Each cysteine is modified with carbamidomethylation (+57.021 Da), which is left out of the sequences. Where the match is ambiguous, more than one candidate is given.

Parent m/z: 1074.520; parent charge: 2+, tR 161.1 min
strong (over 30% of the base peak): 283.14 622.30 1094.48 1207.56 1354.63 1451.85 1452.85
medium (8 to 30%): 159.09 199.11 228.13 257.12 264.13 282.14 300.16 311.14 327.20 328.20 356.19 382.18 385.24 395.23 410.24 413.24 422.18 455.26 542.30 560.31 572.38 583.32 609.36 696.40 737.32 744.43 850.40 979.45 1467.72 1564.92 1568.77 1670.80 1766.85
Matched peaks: 422.18 y3; 622.30 y5; 737.32 y6; 850.40 y7; 979.45 y8; 1094.48 y9; 1207.56 y10; 1354.63 y11; 1467.72 y12; 1568.77 y13; 1766.85 y15; 311.14 b2; 382.18 b3; 283.14 a2; 199.11 PT internal; 282.14 PTT-H2O internal; 300.16 PTT internal; 413.24 PTTI internal; 560.31 PTTIF internal
Sequence: FYAPTTIFIDEIDSICSR [confident, 99%]
Modified residues: only the fixed ones
Formula: C97H146N22O31S
Monoisotopic mass: 2147.0245 Da
Matched intensity: 58%
Cleavages seen: 12 of 17
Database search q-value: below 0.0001
Protein: Katanin p60 ATPase-containing subunit A-like 1 (Katnal1, Q8K0T4)
Neutral mass: 2147.025 Da
Likely interfering peptide: AGQVVQIPVAEIVVGDIAQIK [z=2] - 257.12 b3; 356.19 b4; 455.26 b5; 572.38 y5; 583.32 b6; 696.40 b7; 744.43 y7; 1451.85 y14; 1564.92 y15

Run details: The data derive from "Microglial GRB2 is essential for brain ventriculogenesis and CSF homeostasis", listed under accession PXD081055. The material is from Mus musculus. The study asks how loss of the adaptor protein GRB2 in microglia affects brain development and cerebrospinal fluid homeostasis. Whole brains from control (Grb2 fl/fl) mice and hydrocephalic mice with microglia-specific Grb2 deletion (Cx3cr1-Cre Grb2 fl/fl) were compared by label-free proteomics. Sample conditions: material: whole brain; genotype: microglia-specific Grb2 knockout (Cx3cr1-Cre Grb2 fl/fl); health: hydrocephalus. Protein cleavage by trypsin. Instrument: Q Exactive Plus; fragmentation: HCD.